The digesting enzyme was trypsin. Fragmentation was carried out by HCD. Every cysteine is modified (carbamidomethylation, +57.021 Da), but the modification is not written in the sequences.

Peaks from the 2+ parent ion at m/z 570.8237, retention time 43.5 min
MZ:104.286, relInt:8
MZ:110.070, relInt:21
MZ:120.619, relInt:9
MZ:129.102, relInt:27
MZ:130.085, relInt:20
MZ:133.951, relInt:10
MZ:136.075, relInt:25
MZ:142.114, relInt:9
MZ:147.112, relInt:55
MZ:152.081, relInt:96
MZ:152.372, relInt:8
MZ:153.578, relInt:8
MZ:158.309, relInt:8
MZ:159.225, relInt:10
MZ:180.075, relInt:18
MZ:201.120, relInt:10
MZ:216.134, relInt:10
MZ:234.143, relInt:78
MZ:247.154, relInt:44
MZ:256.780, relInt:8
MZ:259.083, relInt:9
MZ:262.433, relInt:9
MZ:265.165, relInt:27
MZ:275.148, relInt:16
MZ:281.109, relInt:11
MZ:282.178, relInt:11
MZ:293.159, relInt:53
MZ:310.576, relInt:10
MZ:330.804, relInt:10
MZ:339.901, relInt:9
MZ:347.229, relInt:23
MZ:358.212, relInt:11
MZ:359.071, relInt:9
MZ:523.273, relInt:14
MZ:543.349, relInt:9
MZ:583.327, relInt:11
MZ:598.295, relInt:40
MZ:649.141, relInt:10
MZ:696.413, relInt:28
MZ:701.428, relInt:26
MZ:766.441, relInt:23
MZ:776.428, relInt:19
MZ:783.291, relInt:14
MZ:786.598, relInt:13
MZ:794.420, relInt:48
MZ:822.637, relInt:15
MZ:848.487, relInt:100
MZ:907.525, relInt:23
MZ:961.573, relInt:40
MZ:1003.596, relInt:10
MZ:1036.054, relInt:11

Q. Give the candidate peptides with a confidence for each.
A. [Acetyl]-HLFTGPVLSK
ID confidence: almost certain, 99%

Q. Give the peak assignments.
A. 147.112 [y1], 234.143 [y2], 347.229 [y3], 543.349 [y5], 701.428 [y7], 848.487 [y8], 961.573 [y9], 180.075 [b1], 293.159 [b2], 598.295 [b5], 794.420 [b7], 129.102 [y1-H2O], 130.085 [y1-NH3], 216.134 [y2-H2O], 275.148 [b2-H2O], 523.273 [b4-H2O], 152.081 [a1], 265.165 [a2], 110.070 [imm(H)]

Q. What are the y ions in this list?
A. y1, y2, y3, y5, y7, y8 and y9.

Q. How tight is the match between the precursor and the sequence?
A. That is an error of -0.9 ppm, since the calculated m/z is 570.8242.

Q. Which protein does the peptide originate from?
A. Fumarylacetoacetase (FAH, P16930), residues 48 to 57.